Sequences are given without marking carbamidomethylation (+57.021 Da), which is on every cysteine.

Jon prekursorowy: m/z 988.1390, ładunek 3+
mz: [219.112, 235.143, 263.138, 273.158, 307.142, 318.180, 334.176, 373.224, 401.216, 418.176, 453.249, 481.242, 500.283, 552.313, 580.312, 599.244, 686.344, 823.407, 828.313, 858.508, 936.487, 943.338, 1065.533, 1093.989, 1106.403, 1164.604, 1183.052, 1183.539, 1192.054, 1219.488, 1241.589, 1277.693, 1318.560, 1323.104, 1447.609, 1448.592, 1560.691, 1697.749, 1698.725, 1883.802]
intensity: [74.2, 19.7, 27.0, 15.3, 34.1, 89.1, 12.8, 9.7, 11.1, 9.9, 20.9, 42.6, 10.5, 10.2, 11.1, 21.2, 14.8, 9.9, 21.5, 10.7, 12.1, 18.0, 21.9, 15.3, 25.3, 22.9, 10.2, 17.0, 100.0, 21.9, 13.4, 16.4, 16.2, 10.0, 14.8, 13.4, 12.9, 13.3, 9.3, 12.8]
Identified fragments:
307.142	y2 +CK
599.244	y4 +YE
828.313	y6 +ND
943.338	y7 +D
1106.403	y8 +Y
1219.488	y9 +L
1318.560	y10 +V
1447.609	y11 +E
1560.691	y12 +L
1697.749	y13 +H
1883.802	y15 +AD
1093.989	y18++ +GFV
1192.054	y20++ +PV
1241.589	y21++ +V
1323.104	y22++ +Y
219.112	b2 +AF
318.180	b3 +V
481.242	b4 +Y
580.312	b5 +V
418.176	y3-H2O
1183.052	y20-H2O++
1183.539	y20-NH3++
453.249	a4
552.313	a5
235.143	VY-CO internal
263.138	VY internal
401.216	PVGF internal
500.283	PVGFV internal
Ranking: {"AFVYVPVGFVADHLEVLYDNDYECK": 0.99}
Chemical formula: C138H196N30O41S
Intensity explained: 81%
Order taken from the database: A1-F2, P6-V7, G8-V10, A11-D12, N20-D21, Y22-E23, C24-K25

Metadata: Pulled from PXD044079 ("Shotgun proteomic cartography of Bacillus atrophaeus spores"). The sample under study is from Bacillus atrophaeus ATCC 9372. Recorded for this sample: strain: ATCC 9372; material: spores; extract: SDS-PAGE single band, trypsin digest. The protease here was trypsin. Acquisition was done on Q Exactive HF.